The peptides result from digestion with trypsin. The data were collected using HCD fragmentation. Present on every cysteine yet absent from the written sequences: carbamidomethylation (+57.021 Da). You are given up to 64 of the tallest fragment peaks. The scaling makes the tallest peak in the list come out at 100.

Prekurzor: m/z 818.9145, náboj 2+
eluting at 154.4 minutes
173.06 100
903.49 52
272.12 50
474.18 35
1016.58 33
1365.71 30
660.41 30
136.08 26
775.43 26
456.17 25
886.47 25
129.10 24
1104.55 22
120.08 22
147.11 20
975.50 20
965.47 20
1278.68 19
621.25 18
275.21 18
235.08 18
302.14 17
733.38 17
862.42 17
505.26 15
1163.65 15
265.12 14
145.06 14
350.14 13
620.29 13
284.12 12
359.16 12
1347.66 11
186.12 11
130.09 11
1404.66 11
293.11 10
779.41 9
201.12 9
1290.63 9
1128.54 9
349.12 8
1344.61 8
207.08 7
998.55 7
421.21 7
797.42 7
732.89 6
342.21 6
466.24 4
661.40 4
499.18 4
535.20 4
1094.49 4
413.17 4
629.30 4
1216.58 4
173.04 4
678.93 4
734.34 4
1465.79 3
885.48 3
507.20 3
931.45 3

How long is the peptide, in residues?
The peptide is 14 residues long.

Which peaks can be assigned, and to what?
120.08 = immonium F; 129.10 = y1-18; 130.09 = y1-17; 145.06 = a1; 147.11 = y1; 173.06 = b1; 272.12 = b2; 275.21 = y2; 284.12 = internal VSD-18; 302.14 = internal VSD; 350.14 = internal SDF; 359.16 = b3; 456.17 = b4-18; 474.18 = b4; 621.25 = b5; 660.41 = y6; 732.89 = y13^2; 734.34 = b6; 775.43 = y7; 885.48 = y8-18; 886.47 = y8-17; 903.49 = y8; 1016.58 = y9; 1163.65 = y10; 1278.68 = y11; 1344.61 = b12-18; 1365.71 = y12

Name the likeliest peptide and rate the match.
[Carbamyl]-EVSDFIQDSGQIKK - confident